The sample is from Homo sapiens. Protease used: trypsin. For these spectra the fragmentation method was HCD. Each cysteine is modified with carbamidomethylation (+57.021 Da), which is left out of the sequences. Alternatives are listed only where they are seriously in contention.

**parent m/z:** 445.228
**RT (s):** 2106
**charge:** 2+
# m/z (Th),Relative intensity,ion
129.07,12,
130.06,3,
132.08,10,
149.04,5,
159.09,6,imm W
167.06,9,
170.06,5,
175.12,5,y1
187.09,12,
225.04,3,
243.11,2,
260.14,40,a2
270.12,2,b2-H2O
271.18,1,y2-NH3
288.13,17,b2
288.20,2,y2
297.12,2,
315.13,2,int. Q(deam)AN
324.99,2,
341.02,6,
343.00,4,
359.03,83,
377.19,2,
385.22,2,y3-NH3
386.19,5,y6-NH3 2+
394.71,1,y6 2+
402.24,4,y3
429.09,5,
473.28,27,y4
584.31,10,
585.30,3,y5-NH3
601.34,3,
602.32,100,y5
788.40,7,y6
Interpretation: TWQ(deam)ANLR, very high, 99%
PTMs: deamidation on Q3; Chemical formula: C39H60N12O12; Bond coverage: 6 of 6; Source protein: Eukaryotic translation initiation factor 4E (EIF4E, P06730); Residues: 55-61; Species: Homo sapiens; Observed mass: 888.441 Da